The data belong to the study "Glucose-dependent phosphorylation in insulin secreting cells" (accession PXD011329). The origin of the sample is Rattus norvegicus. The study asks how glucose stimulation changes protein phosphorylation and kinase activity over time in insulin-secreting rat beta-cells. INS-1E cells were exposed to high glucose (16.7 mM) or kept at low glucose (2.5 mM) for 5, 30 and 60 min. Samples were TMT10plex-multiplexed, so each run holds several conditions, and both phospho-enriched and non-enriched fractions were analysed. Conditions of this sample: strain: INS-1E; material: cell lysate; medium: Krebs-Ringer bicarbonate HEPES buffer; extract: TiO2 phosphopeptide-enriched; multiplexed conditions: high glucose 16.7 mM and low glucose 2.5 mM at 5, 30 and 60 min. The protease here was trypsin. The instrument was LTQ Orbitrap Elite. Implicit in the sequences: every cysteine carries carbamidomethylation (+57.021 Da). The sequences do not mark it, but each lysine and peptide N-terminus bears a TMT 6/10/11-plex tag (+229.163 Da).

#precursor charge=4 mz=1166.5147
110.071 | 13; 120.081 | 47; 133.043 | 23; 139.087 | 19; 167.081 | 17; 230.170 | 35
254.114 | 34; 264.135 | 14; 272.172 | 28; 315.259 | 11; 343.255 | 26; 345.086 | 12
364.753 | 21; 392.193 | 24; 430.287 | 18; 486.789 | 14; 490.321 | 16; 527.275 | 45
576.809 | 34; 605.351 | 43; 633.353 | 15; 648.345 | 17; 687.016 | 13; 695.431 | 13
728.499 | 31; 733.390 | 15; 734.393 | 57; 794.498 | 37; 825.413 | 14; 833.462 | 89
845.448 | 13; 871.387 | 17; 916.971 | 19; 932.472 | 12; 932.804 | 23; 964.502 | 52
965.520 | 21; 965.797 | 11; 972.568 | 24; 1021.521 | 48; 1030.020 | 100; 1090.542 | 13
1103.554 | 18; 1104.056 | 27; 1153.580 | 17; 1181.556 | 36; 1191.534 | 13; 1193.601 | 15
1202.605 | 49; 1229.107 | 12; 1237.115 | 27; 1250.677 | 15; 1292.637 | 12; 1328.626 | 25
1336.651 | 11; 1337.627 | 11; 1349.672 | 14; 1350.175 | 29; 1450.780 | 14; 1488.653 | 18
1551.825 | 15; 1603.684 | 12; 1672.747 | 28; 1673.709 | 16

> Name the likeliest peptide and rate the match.
IFDEVMGCFCDS[Phospho]PPQS[Phospho]PTFPESGHTSLYDEDKVPR [probable] / IFDEVMGCFCDS[Phospho]PPQSPT[Phospho]FPESGHTSLYDEDKVPR [unlikely]

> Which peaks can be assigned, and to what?
1030.02 → y16^2+
833.46 → b5
734.39 → b4
964.50 → b6
1202.61 → y19^2+
1021.52 → b7
120.08 → imm(F)
605.35 → b3
1181.56 → b8
230.17 → whole tag
728.50 → y4
1350.18 → y22-H3PO4^2+ isotope
272.17 → y2
1104.06 → y17^2+ isotope
1237.12 → y20-H3PO4^2+
343.26 → b1
1328.63 → b9
972.57 → y6
133.04 → imm(C(cam))
364.75 → y4^2+
916.97 → y14^2+
1103.55 → y17^2+
1488.65 → b10
490.32 → b2
1193.60 → y19-H2O^2+
1551.83 → y11
1450.78 → y10
486.79 → y6^2+
1349.67 → y22-H3PO4^2+
687.02 → y16^3+
110.07 → imm(H)
1603.68 → b11
315.26 → a1

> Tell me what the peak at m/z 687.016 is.
m/z 687.016 = y16^3+; the last 16 residues (PESGHTSLYDEDKVPR), charge 3+.

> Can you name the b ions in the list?
b1, b2, b3, b4, b5, b6, b7, b8, b9, b10 and b11.

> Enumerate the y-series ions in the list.
y2, y4, y6, y10, y11, y14, y16, y17 and y19.

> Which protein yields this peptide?
Acetyl-CoA carboxylase 1 (Acaca, P11497), residues 1247 to 1281.